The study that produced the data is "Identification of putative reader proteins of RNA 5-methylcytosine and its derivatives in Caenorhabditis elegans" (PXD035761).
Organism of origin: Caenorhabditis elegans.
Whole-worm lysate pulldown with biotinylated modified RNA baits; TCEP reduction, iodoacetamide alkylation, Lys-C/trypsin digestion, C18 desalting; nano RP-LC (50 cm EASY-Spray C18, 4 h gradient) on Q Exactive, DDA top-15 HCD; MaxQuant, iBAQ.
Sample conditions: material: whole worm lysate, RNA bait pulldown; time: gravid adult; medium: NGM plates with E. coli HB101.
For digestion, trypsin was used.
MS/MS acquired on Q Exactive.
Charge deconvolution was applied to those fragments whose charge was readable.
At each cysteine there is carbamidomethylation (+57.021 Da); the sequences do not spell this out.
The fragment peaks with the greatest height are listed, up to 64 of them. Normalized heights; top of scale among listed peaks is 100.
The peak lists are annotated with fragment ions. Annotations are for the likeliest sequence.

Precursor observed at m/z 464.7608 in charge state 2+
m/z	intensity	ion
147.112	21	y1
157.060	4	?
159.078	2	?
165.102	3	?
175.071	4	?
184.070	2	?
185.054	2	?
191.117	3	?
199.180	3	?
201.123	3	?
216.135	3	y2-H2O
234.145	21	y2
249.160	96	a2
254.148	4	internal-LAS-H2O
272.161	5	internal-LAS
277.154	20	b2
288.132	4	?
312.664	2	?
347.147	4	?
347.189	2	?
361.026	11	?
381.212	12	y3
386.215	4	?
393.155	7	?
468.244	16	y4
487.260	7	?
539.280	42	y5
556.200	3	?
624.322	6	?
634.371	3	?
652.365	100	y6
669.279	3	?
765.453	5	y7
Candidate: YLLASFSK - 99%
Modifications: none
Molecular formula: C45H69N9O12
Matched intensity: 81%
Backbone bonds with an ion: 7 of 7
Source protein: Protein kinase domain-containing protein (CELE_T05A7.6, Q22203)
Protein positions: 539-546